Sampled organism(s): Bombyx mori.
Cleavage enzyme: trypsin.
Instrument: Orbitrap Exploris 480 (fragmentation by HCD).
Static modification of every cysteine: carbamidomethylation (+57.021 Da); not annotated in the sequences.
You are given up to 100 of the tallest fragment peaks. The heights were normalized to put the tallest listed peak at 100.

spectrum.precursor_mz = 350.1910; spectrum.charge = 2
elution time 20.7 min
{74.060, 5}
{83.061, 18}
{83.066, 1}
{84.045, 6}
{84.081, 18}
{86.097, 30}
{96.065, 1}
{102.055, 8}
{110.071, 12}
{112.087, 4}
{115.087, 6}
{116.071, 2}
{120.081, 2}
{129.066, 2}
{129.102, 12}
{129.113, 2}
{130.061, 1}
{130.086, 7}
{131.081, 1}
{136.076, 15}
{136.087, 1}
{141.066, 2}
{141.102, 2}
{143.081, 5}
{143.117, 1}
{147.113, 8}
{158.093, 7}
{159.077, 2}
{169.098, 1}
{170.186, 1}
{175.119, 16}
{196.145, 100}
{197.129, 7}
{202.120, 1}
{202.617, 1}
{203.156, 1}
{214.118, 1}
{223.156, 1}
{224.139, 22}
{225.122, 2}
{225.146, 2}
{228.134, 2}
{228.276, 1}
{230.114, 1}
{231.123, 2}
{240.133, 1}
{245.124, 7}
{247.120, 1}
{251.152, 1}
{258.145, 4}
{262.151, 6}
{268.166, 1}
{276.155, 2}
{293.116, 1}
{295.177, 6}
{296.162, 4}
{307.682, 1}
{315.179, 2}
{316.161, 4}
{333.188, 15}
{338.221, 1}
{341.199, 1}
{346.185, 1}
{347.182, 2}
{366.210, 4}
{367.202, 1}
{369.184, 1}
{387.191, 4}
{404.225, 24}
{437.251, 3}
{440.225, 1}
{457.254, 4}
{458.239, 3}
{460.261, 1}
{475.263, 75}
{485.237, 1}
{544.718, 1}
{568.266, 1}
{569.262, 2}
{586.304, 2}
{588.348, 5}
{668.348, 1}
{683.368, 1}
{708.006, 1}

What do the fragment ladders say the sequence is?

Precursor m/z = 350.1910, charge = 2+, neutral mass = 698.367 Da.

y-ion ladder, read starting at the C-terminus, from H2O plus a proton (19.018):
y1 175.119: +156.101 = R
y2 262.151: +87.032 = S
y3 333.188: +71.037 = A
y4 404.225: +71.037 = A
y5 475.263: +71.038 = A
y6 588.348: +113.085 = L/I
From the last y ion to the intact peptide (MH+): 111.03 = unidentified residues

Series: b; read from: N-terminus; start: a proton (1.007):
b 225.122: +224.115 = unidentified residues
b 296.162: +71.040 = A
b 367.202: +71.040 = A
End of the b ladder to MH+ - H2O: 314.16 = a gap, perhaps K + W

That gives [111.03 Da]LAAASR; these steps do not settle the rest. Each L may be isoleucine.

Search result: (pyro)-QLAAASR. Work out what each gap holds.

(pyro)-Q accounts for the 111.03 gap (calc. 111.032).
The peptide's calculated mass is 698.371 Da.

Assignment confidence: probable
Fragment matches:
84.045: a1
86.097: immonium L/I
112.087: immonium R-NH3
115.087: internal-AA-CO
129.113: immonium R
131.081: internal-AS-CO
141.066: internal-AS-H2O
143.081: internal-AA
158.093: y1-NH3
159.077: internal-AS
175.119: y1
197.129: a2
202.617: y4 2+
214.118: internal-AAA
225.122: b2
230.114: internal-AAS
245.124: y2-NH3
262.151: y2
268.166: a3
296.162: b3
315.179: y3-H2O
316.161: y3-NH3
333.188: y3
367.202: b4
404.225: y4
457.254: y5-H2O
458.239: y5-NH3
475.263: y5
588.348: y6